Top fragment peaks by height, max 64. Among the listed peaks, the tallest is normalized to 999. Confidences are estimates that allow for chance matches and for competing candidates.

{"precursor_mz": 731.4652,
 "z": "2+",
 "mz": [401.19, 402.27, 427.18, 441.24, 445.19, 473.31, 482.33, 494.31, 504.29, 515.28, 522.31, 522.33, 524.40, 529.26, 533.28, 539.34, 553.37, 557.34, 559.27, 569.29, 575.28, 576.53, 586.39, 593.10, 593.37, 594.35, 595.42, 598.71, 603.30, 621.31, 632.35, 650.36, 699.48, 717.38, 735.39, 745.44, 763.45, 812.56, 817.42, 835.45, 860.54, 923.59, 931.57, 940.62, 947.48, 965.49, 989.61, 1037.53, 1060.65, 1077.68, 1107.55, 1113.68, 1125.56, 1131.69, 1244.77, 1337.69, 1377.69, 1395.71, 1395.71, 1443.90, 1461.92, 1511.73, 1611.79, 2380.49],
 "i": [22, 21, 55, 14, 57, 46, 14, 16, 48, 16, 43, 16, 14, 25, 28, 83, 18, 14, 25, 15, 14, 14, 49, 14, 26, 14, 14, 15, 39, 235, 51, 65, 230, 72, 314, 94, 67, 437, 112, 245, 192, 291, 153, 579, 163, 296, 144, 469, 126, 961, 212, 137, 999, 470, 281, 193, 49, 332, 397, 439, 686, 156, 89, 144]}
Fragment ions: 402.27 [y4]; 473.31 [y5]; 586.39 [y6]; 699.48 [y7]; 812.56 [y8]; 940.62 [y9]; 1077.68 [y10]; 539.34 [y10++]; 522.31 [b5]; 650.36 [b6]; 763.45 [b7]; 989.61 [b9]; 1060.65 [b10]; 1131.69 [b11]; 1244.77 [b12]; 923.59 [y9-NH3]; 504.29 [b5-H2O]; 632.35 [b6-H2O]; 745.44 [b7-H2O]; 1113.68 [b11-H2O]; 557.34 [b11-H2O++]; 494.31 [a5]; 1461.92 [prec]
Sequence: GTILHQLLIAALAK [99%]
Modified residues: none | Chemical formula: C68H120N18O17 | Share of listed intensity explained: 46% | Bond coverage: 9 of 13 | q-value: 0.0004 | Precursor neutral mass: 1460.916 Da | Order taken from the database: G1-L4, A13-K14

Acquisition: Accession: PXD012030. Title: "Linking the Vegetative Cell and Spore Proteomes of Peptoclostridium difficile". Biological source: Clostridioides difficile 630. Sample details: strain: 630; method: 15N metabolic labelling; ZIC-HILIC fractionation; nanoLC FT-ICR MS/MS. Cleaved with trypsin.